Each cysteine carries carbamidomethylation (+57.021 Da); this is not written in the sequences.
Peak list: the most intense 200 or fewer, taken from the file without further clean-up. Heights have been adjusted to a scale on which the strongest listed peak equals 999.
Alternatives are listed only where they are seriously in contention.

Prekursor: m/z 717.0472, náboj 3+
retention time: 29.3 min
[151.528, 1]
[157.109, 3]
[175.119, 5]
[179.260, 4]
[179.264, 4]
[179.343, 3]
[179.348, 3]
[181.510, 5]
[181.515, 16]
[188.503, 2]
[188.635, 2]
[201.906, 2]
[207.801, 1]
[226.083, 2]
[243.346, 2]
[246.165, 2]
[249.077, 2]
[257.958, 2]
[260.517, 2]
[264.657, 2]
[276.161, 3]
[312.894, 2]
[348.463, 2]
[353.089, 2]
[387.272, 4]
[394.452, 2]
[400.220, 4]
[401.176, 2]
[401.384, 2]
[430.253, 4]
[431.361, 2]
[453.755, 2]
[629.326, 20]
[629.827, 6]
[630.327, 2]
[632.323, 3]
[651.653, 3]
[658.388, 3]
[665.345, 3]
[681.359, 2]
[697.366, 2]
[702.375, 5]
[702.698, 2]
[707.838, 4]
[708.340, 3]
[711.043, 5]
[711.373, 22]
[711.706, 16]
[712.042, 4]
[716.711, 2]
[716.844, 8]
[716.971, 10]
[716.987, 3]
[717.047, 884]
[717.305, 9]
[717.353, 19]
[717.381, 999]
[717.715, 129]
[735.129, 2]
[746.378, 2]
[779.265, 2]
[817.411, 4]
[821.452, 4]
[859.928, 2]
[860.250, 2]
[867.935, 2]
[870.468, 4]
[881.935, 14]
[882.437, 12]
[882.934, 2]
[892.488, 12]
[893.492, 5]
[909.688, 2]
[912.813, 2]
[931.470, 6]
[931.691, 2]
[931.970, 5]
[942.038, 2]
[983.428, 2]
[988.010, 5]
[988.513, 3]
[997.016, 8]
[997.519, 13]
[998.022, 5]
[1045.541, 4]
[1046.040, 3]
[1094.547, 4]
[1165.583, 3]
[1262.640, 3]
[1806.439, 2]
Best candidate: RHTRPAPAPASDAYAAEVIR, 99%
Mods: none
Chemical formula: C93H149N31O28
Monoisotopic mass: 2148.1188 Da
Precursor mass error: +0.4 ppm
Share of listed intensity explained: 93%
Bond coverage: 12 of 19
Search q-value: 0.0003
Protein's organism: Chlamydomonas reinhardtii
Observed mass: 2148.120 Da
Residues whose order the peaks leave open: H2-R4, P5-A8, S11-D12
Marked peaks:
175.12  y1
387.27  y3
658.39  y6
821.45  y7
892.49  y8
1094.55  y10
1165.58  y11
1262.64  y12
997.02  y19++
276.16  b4++
629.33  b12++
746.38  b14++
817.41  b16++
881.94  b17++
931.47  b18++
988.01  b19++
157.11  y1-H2O
702.38  b6-NH3
400.22  b7-NH3++
870.47  b8-NH3
711.04  parent-H2O+++
711.37  parent-NH3+++
717.05  parent+++
629.83  b12++ isotope
630.33  b12++ 2nd isotope
711.71  parent-NH3+++ isotope
712.04  parent-NH3+++ 2nd isotope
717.38  parent+++ isotope
717.72  parent+++ 2nd isotope
882.44  b17++ isotope
882.93  b17++ 2nd isotope
893.49  y8 isotope
931.97  b18++ isotope
988.51  b19++ isotope
997.52  y19++ isotope
998.02  y19++ 2nd isotope

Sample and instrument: In terms of species, the sample is from Chlamydomonas reinhardtii. The study determines the structure of retrograde intraflagellar transport trains in Chlamydomonas cilia using cryo-electron tomography and in situ cross-linking mass spectrometry. Cilia from a temperature-sensitive dynein-2 mutant, shifted to the restrictive temperature to enrich retrograde trains, were cross-linked with DSSO during deciliation. Size-exclusion fractions of the digest were analysed by LC-MS in two independent preparations. Recorded for this sample: strain: CC-4422 (dhc1b-3, mt+); genotype: dhc1b-3 temperature-sensitive dynein-2 heavy chain mutant; material: cilia; treatment: 34 °C for 10 hours, in situ DSSO cross-linking; medium: Tris-acetate-phosphate (TAP); extract: DSSO cross-linked peptides, size exclusion chromatography fraction; fraction: SEC B12. For digestion, trypsin was used. Mass spectrometer used: Orbitrap Eclipse.